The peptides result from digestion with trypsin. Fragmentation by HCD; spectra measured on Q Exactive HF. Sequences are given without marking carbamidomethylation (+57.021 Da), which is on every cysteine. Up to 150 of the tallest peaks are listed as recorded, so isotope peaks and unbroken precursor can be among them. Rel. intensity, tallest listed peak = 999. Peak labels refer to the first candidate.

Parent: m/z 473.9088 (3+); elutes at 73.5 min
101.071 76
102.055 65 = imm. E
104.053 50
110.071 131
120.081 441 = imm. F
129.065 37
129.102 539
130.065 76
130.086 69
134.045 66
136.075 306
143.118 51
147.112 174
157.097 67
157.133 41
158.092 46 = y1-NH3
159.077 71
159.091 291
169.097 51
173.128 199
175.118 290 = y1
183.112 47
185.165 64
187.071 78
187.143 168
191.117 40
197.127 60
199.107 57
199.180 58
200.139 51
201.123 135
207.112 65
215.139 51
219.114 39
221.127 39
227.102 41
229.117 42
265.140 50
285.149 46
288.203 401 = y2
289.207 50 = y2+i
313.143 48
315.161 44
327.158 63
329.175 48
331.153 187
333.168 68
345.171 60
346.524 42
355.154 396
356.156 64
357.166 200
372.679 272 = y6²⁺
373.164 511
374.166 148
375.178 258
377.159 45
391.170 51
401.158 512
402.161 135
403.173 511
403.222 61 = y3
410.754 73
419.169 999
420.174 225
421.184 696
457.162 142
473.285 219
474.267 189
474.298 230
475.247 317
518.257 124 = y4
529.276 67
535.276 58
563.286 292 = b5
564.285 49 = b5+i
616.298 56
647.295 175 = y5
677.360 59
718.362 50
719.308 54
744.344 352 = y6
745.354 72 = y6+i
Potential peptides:
1. KFATDIPEDDLR 0.99
Modified residues: none
Calculated monoisotopic mass: 1418.7042 Da
Matched intensity: 21%
Bonds covered: 7 of 11
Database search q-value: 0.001
Precursor neutral mass: 1418.705 Da
Order taken from the database: K1-D5